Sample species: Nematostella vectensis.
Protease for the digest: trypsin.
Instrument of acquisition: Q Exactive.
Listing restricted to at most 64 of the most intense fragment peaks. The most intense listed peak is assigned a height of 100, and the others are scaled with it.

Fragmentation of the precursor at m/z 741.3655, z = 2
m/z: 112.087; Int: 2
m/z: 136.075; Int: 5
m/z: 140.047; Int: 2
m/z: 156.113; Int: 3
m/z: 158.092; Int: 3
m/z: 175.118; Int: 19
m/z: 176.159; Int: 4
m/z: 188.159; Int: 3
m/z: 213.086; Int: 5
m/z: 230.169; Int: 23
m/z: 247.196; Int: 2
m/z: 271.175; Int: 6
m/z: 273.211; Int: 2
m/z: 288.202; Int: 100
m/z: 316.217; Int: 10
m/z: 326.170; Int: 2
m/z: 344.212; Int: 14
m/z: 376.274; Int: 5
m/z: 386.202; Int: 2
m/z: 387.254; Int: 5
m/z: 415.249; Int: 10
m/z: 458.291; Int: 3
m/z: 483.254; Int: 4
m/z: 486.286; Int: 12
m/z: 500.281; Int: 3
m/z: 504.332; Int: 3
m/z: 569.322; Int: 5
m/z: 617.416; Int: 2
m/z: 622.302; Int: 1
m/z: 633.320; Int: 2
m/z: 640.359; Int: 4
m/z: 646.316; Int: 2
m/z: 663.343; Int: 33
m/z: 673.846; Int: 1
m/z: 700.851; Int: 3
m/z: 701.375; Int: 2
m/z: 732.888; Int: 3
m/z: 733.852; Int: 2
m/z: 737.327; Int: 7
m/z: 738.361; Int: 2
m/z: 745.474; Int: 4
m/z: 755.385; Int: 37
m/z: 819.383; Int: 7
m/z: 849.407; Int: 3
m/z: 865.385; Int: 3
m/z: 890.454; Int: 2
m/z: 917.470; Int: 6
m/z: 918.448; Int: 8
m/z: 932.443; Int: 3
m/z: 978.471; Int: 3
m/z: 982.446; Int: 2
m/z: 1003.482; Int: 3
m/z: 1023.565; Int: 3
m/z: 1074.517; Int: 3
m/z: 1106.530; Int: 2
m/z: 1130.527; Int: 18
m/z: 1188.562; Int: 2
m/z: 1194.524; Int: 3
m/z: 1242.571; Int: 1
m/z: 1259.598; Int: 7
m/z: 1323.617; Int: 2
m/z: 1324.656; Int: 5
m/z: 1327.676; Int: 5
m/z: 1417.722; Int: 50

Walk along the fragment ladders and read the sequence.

The precursor has m/z 741.3655 and charge 2+, which gives a neutral mass of 1480.716 Da.

y ions, from the C-terminus, starting at water plus a proton (19.018):
y1 175.118: +156.100 = R
y2 288.202: +113.084 = L/I
y4 500.281: +212.079 = perhaps D + P (order unknown)
y5 663.343: +163.062 = Y
y(n) 849.407: +186.064 = perhaps W, or A + D, or E + G (order unknown)
The gap from the last y ion to the whole peptide (MH+) is 632.32, which corresponds to unidentified residues

b ladder from the N-terminus, baseline proton = 1.007:
b1 344.212: +343.205 = N with the terminal +229.16
b2 415.249: +71.037 = A
b3 486.286: +71.037 = A
b4 633.320: +147.034 = M(+15.99)
b(n) 819.383: +186.063 = perhaps W, or A + D, or E + G (order unknown)
b(n) 982.446: +163.063 = Y
b(n) 1194.524: +212.078 = perhaps D + P (order unknown)
Subtract the last b ion from the whole peptide (MH+, less water): 269.19 = perhaps L/I + R (order unknown)

From these steps alone: [TMT6plex]-NAAM[Oxidation](186.063 Da)Y(212.078 Da)LR. Read L as L or I.

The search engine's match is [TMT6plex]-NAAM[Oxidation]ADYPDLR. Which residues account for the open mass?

186.063 = AD (calculated 186.064)
212.078 = PD (calculated 212.080)
Its calculated mass is 1480.718 Da, and the precursor gives 1480.716.

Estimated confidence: almost certain, 99%
Fragment assignments:
- y1, 175.12
- y2, 288.20
- y4, 500.28
- y5, 663.34
- y7, 849.41
- b1, 344.21
- b2, 415.25
- b3, 486.29
- b4, 633.32
- b6, 819.38
- b7, 982.45
- b9, 1194.52
- y1-NH3, 158.09
- y2-NH3, 271.18
- y3-NH3, 386.20
- y4-NH3, 483.25
- y5-NH3, 646.32
- y8-CH4SO, 932.44
- y9-CH4SO, 1003.48
- y10-CH4SO, 1074.52
- b4-CH4SO, 569.32
- b5-CH4SO, 640.36
- b6-CH4SO, 755.39
- b7-CH4SO, 918.45
- b9-CH4SO, 1130.53
- a1, 316.22
- a2, 387.25
- a3, 458.29
- internal PD, 213.09
- internal PDL, 326.17
- Imm-R-NH3, 112.09
- Imm-Y, 136.08
- whole tag, 230.17